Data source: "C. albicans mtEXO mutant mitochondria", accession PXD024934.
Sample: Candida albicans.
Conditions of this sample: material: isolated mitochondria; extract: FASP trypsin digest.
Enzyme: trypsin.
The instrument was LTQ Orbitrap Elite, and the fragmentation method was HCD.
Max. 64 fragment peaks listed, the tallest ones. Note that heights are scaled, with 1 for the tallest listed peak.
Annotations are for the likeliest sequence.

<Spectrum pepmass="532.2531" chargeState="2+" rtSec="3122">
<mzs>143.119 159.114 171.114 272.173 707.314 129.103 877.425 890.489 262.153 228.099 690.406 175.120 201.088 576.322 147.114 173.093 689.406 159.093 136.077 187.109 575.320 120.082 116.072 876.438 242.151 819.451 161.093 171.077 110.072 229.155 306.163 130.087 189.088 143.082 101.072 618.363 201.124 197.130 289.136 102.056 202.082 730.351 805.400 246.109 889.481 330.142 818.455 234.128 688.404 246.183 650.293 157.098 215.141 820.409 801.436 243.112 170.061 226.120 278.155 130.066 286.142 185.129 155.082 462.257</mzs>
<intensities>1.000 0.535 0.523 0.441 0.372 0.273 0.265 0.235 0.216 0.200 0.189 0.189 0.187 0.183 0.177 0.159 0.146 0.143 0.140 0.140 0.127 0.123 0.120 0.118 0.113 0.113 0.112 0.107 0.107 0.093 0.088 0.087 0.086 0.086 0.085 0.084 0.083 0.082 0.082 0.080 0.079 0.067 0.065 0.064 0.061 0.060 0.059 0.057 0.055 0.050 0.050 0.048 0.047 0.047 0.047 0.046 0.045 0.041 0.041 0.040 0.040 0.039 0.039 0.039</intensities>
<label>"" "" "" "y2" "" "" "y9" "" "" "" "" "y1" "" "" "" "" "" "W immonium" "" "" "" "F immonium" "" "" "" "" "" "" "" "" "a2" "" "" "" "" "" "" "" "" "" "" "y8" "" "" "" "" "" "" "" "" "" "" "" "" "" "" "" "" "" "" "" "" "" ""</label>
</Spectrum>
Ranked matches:
- WFASGAGDPR (0.90)
Modifications: none
Elemental formula: C48H66N14O14
Theoretical neutral mass: 1062.4883 Da
Precursor mass error: +3.2 ppm
Matched intensity: 15%
Taxon: Candida albicans
Precursor neutral mass: 1062.492 Da